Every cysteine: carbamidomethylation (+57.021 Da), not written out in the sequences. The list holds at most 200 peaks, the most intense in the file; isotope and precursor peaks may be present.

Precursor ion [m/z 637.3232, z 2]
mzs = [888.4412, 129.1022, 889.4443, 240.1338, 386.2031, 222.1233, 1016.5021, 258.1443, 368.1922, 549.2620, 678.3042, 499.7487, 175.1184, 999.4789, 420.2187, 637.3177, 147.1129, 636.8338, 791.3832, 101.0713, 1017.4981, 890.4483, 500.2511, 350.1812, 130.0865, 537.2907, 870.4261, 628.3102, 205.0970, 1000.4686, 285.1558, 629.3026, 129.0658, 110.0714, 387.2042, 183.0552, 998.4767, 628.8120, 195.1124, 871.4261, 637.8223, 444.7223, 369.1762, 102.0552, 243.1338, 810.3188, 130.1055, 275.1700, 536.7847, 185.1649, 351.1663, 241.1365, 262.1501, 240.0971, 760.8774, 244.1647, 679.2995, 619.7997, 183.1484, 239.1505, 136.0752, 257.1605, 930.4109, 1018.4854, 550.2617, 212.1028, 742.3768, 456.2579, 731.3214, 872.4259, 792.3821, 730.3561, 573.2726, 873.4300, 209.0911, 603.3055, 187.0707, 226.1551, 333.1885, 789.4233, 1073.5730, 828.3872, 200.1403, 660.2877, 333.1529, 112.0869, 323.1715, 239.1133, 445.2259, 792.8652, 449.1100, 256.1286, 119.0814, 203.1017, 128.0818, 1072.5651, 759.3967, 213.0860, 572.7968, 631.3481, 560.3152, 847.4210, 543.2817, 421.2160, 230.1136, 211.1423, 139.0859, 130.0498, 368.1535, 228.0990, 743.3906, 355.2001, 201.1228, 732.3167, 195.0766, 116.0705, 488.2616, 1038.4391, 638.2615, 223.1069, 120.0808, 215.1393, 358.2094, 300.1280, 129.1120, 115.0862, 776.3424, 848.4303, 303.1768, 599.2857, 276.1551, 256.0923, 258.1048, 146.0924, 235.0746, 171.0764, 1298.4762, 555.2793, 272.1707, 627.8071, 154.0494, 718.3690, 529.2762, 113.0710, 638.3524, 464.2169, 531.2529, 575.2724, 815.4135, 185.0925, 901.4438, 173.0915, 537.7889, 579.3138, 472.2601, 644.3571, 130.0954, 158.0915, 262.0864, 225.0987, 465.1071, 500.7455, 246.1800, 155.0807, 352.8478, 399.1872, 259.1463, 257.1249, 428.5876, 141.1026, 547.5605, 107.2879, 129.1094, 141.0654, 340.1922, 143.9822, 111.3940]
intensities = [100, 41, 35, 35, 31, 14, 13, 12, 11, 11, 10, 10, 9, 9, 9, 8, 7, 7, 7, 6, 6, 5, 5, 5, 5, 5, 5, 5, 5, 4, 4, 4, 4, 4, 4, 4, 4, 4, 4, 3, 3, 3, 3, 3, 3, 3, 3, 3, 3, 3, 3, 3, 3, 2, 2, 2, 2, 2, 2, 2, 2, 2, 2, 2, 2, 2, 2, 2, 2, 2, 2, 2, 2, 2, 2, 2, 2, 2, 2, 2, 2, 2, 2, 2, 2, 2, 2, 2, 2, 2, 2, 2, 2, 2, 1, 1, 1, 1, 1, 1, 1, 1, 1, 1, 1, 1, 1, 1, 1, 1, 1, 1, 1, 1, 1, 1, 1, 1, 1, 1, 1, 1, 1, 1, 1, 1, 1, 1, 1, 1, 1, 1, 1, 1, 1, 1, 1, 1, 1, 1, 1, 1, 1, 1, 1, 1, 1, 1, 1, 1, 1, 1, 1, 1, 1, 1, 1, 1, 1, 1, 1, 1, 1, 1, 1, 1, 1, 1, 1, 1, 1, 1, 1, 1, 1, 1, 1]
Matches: {"EKQPLEESASR": "confident, 99%"}
Mods: none; Chemical formula: C52H88N16O21; Calculated monoisotopic mass: 1272.6310 Da; Precursor error: +0.7 ppm; From protein: rRNA methyltransferase 3, mitochondrial (MRM3, Q9HC36); Protein positions: 72-82; Species: Homo sapiens
Ions assigned: 101.0713 [Imm-Q]; 102.0552 [a1]; 112.0869 [Imm-R-NH3]; 129.1120 [Imm-R]; 158.0915 [y1-NH3]; 175.1184 [y1]; 183.1484 [internal PL-CO]; 211.1423 [internal PL]; 215.1393 [internal LE-CO]; 240.1338 [b2-H2O]; 241.1365 [b2-H2O M+1]; 243.1338 [internal LE]; 257.1605 [internal KQ]; 258.1443 [b2]; 259.1463 [b2 M+1]; 262.1501 [y2]; 333.1885 [y3]; 358.2094 [a3]; 368.1922 [b3-H2O]; 369.1762 [b3-NH3]; 386.2031 [b3]; 387.2042 [b3 M+1]; 420.2187 [y4]; 444.7223 [y8^2]; 445.2259 [y8^2 M+1]; 499.7487 [y9-H2O^2]; 500.2511 [y9-H2O^2 M+1]; 531.2529 [y5-H2O]; 549.2620 [y5]; 550.2617 [y5 M+1]; 572.7968 [y10^2]; 579.3138 [b5-NH3]; 628.3102 [p-H2O^2]; 628.8120 [p-H2O^2 M+1]; 637.3177 [p^2]; 637.8223 [p^2 M+1]; 660.2877 [y6-H2O]; 678.3042 [y6]; 791.3832 [y7]; 792.3821 [y7 M+1]; 870.4261 [y8-H2O]; 871.4261 [y8-H2O M+1]; 872.4259 [y8-H2O M+2]; 873.4300 [y8-H2O M+3]; 888.4412 [y8]; 889.4443 [y8 M+1]; 890.4483 [y8 M+2]; 999.4789 [y9-NH3]; 1016.5021 [y9]; 1017.4981 [y9 M+1]

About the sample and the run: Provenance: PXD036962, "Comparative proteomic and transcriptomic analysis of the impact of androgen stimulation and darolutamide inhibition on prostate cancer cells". The biological material was derived from Homo sapiens. Recorded for this sample: strain: VCaP; material: prostate cancer cell line. Digested with trypsin. MS/MS on Q Exactive Plus, fragmentation by HCD.